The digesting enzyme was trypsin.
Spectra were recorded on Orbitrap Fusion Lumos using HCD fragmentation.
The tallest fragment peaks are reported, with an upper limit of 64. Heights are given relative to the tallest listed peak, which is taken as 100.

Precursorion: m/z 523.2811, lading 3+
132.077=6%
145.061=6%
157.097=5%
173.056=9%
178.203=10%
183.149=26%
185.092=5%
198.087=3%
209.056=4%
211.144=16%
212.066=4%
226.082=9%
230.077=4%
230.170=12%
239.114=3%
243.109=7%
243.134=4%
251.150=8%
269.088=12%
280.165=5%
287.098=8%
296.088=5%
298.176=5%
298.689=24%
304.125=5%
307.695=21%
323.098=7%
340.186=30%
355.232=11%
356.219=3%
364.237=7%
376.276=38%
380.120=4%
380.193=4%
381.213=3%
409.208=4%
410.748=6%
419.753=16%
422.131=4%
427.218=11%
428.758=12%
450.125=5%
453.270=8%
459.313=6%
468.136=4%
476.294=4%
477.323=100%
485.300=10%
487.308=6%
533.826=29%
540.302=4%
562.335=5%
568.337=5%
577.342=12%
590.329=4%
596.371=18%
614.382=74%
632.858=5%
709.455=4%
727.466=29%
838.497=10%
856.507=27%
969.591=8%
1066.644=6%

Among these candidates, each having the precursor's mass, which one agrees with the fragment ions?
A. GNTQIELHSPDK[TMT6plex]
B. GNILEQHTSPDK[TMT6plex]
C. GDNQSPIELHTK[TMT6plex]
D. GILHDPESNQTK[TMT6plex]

C, i.e. GDNQSPIELHTK[TMT6plex]. Matching b and y ions: 1 for A, 1 for B, 15 for C and 2 for D.

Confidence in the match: 99%
Interpreted peaks: 376.276 -> y1+ +K[TMT6plex], 477.323 -> y2+ +T, 614.382 -> y3+ +H, 307.695 -> y3++, 727.466 -> y4+ +L, 364.237 -> y4++, 856.507 -> y5+ +E, 428.758 -> y5++, 969.591 -> y6+ +I, 485.300 -> y6++, 1066.644 -> y7+ +P, 533.826 -> y7++, 577.342 -> y8++ +S, 173.056 -> b2+ +GD, 287.098 -> b3+ +N, 459.313 -> y2-H2O+, 596.371 -> y3-H2O+, 298.689 -> y3-H2O++, 709.455 -> y4-H2O+, 355.232 -> y4-H2O++, 838.497 -> y5-H2O+, 419.753 -> y5-H2O++, 476.294 -> y6-H2O++, 568.337 -> y8-H2O++, 632.858 -> y9-NH3++, 269.088 -> b3-H2O+, 145.061 -> a2+, 157.097 -> internal SP-CO, 183.149 -> internal PI-CO, 185.092 -> internal SP, 211.144 -> internal PI, 230.077 -> internal DN, 239.114 -> internal HT, 243.109 -> internal NQ, 243.134 -> internal IE, 251.150 -> internal LH, 280.165 -> internal SPI-H2O, 298.176 -> internal SPI, 340.186 -> internal PIE, 356.219 -> internal IEL, 380.193 -> internal ELH, 427.218 -> internal SPIE, 453.270 -> internal PIEL, 590.329 -> internal PIELH, 230.170 -> cleaved tag